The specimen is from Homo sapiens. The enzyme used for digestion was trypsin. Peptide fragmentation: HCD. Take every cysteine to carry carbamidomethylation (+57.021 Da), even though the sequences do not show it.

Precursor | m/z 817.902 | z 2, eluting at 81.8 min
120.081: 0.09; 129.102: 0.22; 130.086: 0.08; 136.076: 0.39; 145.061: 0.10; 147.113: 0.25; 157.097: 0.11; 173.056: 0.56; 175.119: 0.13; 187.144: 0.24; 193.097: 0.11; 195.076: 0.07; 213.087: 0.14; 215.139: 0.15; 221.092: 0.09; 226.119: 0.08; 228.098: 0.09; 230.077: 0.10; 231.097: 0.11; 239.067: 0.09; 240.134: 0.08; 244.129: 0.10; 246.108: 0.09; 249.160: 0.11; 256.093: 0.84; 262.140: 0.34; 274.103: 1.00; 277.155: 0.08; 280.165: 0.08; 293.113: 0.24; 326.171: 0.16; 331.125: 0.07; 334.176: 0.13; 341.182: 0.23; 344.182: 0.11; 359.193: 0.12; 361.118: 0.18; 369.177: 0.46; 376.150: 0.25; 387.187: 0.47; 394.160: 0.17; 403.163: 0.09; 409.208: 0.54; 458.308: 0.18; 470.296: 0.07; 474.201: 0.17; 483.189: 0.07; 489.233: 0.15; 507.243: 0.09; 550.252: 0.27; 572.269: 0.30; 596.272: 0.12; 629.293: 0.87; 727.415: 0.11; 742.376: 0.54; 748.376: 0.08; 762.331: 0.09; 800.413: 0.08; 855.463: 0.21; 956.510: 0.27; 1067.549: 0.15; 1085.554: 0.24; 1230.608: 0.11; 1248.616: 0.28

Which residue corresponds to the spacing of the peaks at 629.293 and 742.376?
Peak-to-peak difference 113.083; matches leucine or isoleucine (L/I), residue mass 113.084.

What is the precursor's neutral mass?
In daltons, 1633.789, from (m/z − 1.00728) × 2.

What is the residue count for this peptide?
The peptide has 13 residues.

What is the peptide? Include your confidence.
[Carbamyl]-ETLYETIIGYFDK (0.99)

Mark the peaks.
120.081,immonium F
129.102,y1-H2O
130.086,y1-NH3
136.076,immonium Y
145.061,a1
147.113,y1
173.056,b1
187.144,TL-CO internal
193.097,GY-CO internal
213.087,ET-H2O internal
215.139,TL internal
221.092,GY internal
231.097,ET internal
244.129,y2-H2O
246.108,a2
249.160,LY-CO internal
256.093,b2-H2O
262.140,y2
274.103,b2
277.155,LY internal
293.113,YE internal
326.171,ETI-H2O internal
334.176,IGY internal
344.182,ETI internal
359.193,a3
369.177,b3-H2O
376.150,YET-H2O internal
387.187,b3
394.160,YET internal
409.208,y3
483.189,GYFD internal
507.243,TLYE internal
550.252,b4
572.269,y4
629.293,y5
742.376,y6
762.331,b6-H2O
855.463,y7
956.510,y8
1067.549,y9-H2O
1085.554,y9
1230.608,y10-H2O
1248.616,y10

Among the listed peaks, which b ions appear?
b1, b2, b3 and b4.